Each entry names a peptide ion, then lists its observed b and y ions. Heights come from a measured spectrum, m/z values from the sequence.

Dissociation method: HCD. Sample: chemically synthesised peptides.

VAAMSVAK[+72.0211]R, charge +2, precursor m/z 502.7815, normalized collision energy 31
171.113 94 b_2
175.119 27 y_1
242.150 59 b_3
273.174 4 y_4++
316.690 2 y_5++
373.190 6 b_4
375.235 12 y_2
382.210 2 y_6++
417.729 1 y_7++
446.272 31 y_3
460.222 2 b_5
545.341 30 y_4
632.373 100 y_5
763.413 38 y_6
834.450 54 y_7
905.487 39 y_8

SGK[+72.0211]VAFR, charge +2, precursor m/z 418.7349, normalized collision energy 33
145.061 9 b_2
175.119 32 y_1
258.145 10 b_5++
322.187 11 y_2
345.177 47 b_3
346.708 5 y_5++
393.224 59 y_3
444.245 2 b_4
492.293 100 y_4
692.409 19 y_5
749.430 12 y_6

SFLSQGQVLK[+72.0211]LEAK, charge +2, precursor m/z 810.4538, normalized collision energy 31
147.113 8 y_1
218.150 26 y_2
235.108 100 b_2
347.193 18 y_3
348.192 27 b_3
435.224 10 b_4
460.277 26 y_4
529.316 1 y_9++
563.282 2 b_5
593.346 3 y_10++
620.304 4 b_6
636.862 2 y_11++
637.361 1 b_11++
660.393 27 y_5
737.401 1 b_13++
766.938 1 y_13++
773.477 37 y_6
847.431 3 b_8
872.545 20 y_7
1000.604 9 y_8
1057.625 45 y_9
1160.631 1 b_10
1185.684 5 y_10
1272.716 26 y_11
1273.715 26 b_11
1385.800 6 y_12
1402.758 1 b_12

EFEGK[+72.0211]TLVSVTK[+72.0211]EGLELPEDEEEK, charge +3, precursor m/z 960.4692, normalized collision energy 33
147.113 3 y_1
276.155 5 y_2
277.118 5 b_2
405.198 5 y_3
406.161 3 b_3
438.185 10 y_7++
463.182 1 b_4
494.727 2 y_8++
534.241 11 y_4
649.268 12 y_5
663.298 6 b_5
764.346 6 b_6
778.310 5 y_6
859.404 10 y_14++
875.363 100 y_7
877.430 5 b_7
976.499 14 b_8
988.447 33 y_8
1063.531 3 b_9
1117.490 21 y_9
1162.599 2 b_10
1230.574 5 y_10
1263.647 1 b_11
1287.595 24 y_11
1416.638 9 y_12
1616.754 2 y_13
1649.827 1 b_14
1717.801 1 y_14

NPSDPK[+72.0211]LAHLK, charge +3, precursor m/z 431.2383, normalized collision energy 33
147.113 19 y_1
199.132 3 y_3++
212.103 17 b_2
234.650 5 y_4++
260.197 21 y_2
291.192 8 y_5++
299.135 2 b_3
391.250 8 y_6++
397.256 26 y_3
414.162 11 b_4
439.777 100 y_7++
468.293 42 y_4
497.290 2 y_8++
511.215 1 b_5
581.377 51 y_5
711.331 1 b_6
781.493 16 y_6
878.546 20 y_7
993.573 3 y_8
1080.605 3 y_9

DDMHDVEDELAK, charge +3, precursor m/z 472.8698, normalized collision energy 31
147.113 100 y_1
166.121 1 y_3++
218.150 34 y_2
231.061 19 b_2
250.084 1 b_4++
288.155 13 y_5++
307.597 6 b_5++
331.234 23 y_3
362.102 1 b_3
402.211 2 y_7++
460.277 13 y_4
499.161 3 b_4
528.254 28 y_9++
575.304 35 y_5
593.774 16 y_10++
600.230 1 b_10++
614.188 46 b_5
651.288 15 y_11++
704.346 22 y_6
713.256 19 b_6
803.415 7 y_7
918.441 11 y_8
957.325 1 b_8
1055.500 4 y_9
1086.368 3 b_9

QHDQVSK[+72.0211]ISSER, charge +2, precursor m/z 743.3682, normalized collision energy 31
175.119 37 y_1
266.125 47 b_2
304.162 5 y_2
348.159 2 b_6++
381.152 74 b_3
391.194 1 y_3
509.210 79 b_4
553.296 2 y_9++
608.279 70 b_5
679.339 1 y_11++
791.426 2 y_6
878.458 100 y_7
977.526 76 y_8
1105.585 42 y_9
1311.618 2 b_11

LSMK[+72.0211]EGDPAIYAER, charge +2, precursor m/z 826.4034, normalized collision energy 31
175.119 11 y_1
201.123 9 b_2
304.162 9 y_2
332.164 17 b_3
375.199 13 y_3
410.222 1 y_7++
417.189 1 b_7++
467.735 1 y_8++
532.280 8 b_4
538.262 26 y_4
557.776 1 b_10++
651.346 6 y_5
660.825 5 y_11++
661.323 5 b_5
718.344 1 b_6
722.383 3 y_6
726.345 2 y_12++
739.348 1 b_13++
769.861 1 y_13++
819.436 100 y_7
833.371 2 b_7
934.463 5 y_8
991.484 41 y_9
1001.461 1 b_9
1114.545 1 b_10
1120.527 43 y_10
1277.608 1 b_11
1320.643 16 y_11
1451.683 3 y_12
1538.716 1 y_13

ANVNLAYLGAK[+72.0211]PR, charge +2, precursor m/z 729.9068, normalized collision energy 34
175.119 22 y_1
186.087 50 b_2
272.172 24 y_2
285.156 13 b_3
399.199 5 b_4
472.288 7 y_3
512.283 12 b_5
543.325 10 y_4
583.320 5 b_6
600.346 62 y_5
713.430 52 y_6
746.383 3 b_7
859.467 4 b_8
876.494 81 y_7
947.531 100 y_8
1060.615 27 y_9
1174.658 47 y_10
1273.726 4 y_11

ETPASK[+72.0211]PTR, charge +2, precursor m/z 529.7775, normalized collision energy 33
175.119 15 y_1
231.098 6 b_2
276.167 1 y_2
330.687 3 y_5++
373.219 30 y_3
414.732 100 y_7++
465.256 1 y_8++
573.336 10 y_4
660.367 51 y_5
731.405 40 y_6
828.457 56 y_7

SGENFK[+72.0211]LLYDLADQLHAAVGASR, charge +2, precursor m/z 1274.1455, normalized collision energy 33
175.119 49 y_1
262.151 19 y_2
388.146 30 b_4
390.210 64 y_4
489.278 17 y_5
535.215 44 b_5
560.315 58 y_6
631.352 48 y_7
735.331 35 b_6
768.411 74 y_8
848.415 22 b_7
881.495 35 y_9
961.499 19 b_8
1009.554 67 y_10
1124.562 62 b_9
1124.581 62 y_11
1195.618 64 y_12
1308.702 74 y_13
1423.710 76 b_12
1423.729 76 y_14
1586.792 100 y_15
1699.876 98 y_16
1812.960 61 y_17

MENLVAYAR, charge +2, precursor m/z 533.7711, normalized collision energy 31
175.119 38 y_1
246.156 11 y_2
261.090 60 b_2
346.708 1 y_6++
375.133 63 b_3
403.730 1 y_7++
409.219 21 y_3
480.257 98 y_4
488.217 13 b_4
579.325 100 y_5
587.286 4 b_5
692.409 32 y_6
806.452 88 y_7
935.495 32 y_8